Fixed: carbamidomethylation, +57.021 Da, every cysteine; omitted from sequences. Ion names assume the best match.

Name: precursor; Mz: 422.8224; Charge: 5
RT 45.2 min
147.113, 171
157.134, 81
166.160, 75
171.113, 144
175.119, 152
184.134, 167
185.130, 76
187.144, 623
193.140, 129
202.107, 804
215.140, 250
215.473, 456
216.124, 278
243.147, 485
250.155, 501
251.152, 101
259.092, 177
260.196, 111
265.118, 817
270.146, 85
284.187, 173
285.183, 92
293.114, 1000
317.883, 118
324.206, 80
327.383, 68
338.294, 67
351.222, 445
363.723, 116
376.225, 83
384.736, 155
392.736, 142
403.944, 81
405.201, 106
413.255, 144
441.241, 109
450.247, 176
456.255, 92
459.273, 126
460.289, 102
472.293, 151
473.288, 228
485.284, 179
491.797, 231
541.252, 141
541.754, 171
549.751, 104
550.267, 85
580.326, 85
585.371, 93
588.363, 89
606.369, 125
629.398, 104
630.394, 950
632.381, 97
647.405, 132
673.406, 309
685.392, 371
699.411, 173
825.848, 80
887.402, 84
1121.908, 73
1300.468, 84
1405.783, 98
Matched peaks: 147.113 = y1, 260.196 = y2, 647.405 = y5, 324.206 = y5²⁺, 392.736 = y6²⁺, 450.247 = y7²⁺, 606.369 = b5, 441.241 = y7-H2O²⁺, 588.363 = b5-H2O, 541.252 = b9-NH3²⁺, 541.754 = b9-NH3²⁺ M+1
Interpretation: KQIVHFDDDIDHHLHLK
Confidence: high, 90%
Chemical formula: C95H144N28O27; Monoisotopic mass: 2109.0756 Da; Explained intensity: 11%; Cleavages seen: 6 of 16; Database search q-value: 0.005; Order taken from the database: K1-H5, F6-I10, H13-H15

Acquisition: The sample material stems from Saccharomyces cerevisiae. Sample conditions: strain: VBD2070; material: meiotic cells; genotype: ndt80 deletion, Exo1-TAP, inducible CDC5; treatment: CDC5 induction; time: 8 h 15 min in meiosis (1 h 15 min after CDC5 induction); medium: sporulation medium; extract: Exo1-TAP pull-down, excised gel band. The protein sample was treated with trypsin for digestion. Fragment spectra were generated by HCD and measured on Q Exactive HF-X.